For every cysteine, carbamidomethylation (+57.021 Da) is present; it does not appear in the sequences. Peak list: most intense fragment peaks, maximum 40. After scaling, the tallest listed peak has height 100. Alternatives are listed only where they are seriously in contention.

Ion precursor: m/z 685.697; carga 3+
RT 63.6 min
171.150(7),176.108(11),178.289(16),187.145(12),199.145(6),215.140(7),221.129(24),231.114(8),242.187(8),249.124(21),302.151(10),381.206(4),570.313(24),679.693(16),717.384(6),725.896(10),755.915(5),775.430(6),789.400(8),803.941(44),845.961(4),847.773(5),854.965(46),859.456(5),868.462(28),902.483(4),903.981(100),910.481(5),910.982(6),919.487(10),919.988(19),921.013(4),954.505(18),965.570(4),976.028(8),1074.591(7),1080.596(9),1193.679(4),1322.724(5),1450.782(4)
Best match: unknown
Observed mass: 2054.069 Da

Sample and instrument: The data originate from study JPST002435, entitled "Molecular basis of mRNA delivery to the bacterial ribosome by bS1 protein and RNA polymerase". Species: Escherichia coli. Conditions of this sample: fraction: peptide SEC fraction 8. The digest was prepared with trypsin. Acquired on Orbitrap Fusion Lumos with HCD.